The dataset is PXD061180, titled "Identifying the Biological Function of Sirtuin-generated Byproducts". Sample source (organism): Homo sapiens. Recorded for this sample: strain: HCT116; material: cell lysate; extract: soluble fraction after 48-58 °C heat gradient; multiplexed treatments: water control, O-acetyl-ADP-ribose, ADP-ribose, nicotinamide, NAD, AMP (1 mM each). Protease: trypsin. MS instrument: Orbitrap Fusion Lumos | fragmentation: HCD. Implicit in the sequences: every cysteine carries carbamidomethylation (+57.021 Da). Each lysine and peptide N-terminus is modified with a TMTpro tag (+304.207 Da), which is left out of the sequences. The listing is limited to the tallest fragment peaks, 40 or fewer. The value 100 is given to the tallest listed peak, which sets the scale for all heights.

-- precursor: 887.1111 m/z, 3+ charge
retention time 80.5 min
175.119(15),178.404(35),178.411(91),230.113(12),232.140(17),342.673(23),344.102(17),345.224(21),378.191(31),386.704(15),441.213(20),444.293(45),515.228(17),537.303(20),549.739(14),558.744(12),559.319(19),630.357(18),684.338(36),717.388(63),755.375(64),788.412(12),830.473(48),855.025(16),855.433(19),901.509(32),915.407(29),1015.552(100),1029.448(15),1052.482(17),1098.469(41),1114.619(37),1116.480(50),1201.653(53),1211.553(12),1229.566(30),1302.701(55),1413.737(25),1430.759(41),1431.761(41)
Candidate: TMM(ox)ACGGSIQTSVNALSADVLGR, probability 0.95
PTMs: oxidation on M3
Formula: C102[13C]7H188N30[15N]2O38S3
Calculated monoisotopic mass: 2658.3100 Da
Error: +0.6 ppm
Cleavages seen: 20 of 22
From protein: T-complex protein 1 subunit eta (CCT7, Q99832)
Position in protein: 322-344
Protein's organism: Homo sapiens
Precursor neutral mass: 2658.311 Da
Order not fixed by the main ion series: T1-M2
Marked peaks:
- 175.12: y1
- 230.11: QT internal
- 232.14: y2
- 345.22: y3
- 444.29: y4
- 537.30: b2
- 559.32: y5
- 630.36: y6
- 684.34: b3
- 717.39: y7
- 755.38: b4
- 830.47: y8
- 901.51: y9
- 915.41: b5
- 1015.55: y10
- 1029.45: b7
- 1052.48: b8-CH4SO
- 1098.47: b8-H2O
- 1114.62: y11
- 1116.48: b8
- 1201.65: y12
- 1211.55: b9-H2O
- 1229.57: b9
- 1302.70: y13
- 1413.74: y14-NH3
- 1430.76: y14
- 1431.76: y14 13C